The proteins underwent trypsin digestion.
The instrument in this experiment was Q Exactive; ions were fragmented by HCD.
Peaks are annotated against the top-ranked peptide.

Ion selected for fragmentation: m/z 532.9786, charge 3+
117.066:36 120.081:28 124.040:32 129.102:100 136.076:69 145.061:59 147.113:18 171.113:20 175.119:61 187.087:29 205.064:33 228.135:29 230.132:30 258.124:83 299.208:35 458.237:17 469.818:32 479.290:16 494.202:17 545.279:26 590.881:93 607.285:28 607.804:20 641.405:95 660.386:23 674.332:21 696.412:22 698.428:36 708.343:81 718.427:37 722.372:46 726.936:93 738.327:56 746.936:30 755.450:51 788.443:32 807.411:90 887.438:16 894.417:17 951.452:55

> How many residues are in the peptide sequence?
15 residues in total.

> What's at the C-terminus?
Arginine (R)

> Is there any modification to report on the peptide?
No modification to report.

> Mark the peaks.
y1 +R 175.119, y8^2 469.818, y10^2 +LE 590.881, y11^2 +T 641.405, y12^2 +N 698.428, y13^2 +G 726.936, y14^2 +G 755.450, b2 +SG 145.061, y13-17^2 718.427, y14-17^2 746.936, a2 117.066

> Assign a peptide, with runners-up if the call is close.
  SGGNTLELVGKPIRR (0.99)

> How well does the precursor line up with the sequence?
The calculated m/z is 532.9775, so the error is +2.0 ppm.

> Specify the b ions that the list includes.
b2.

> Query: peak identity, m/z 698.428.
The annotation at m/z 698.428 is y12^2, which stands for the last 12 residues (NTLELVGKPIRR), charge 2+.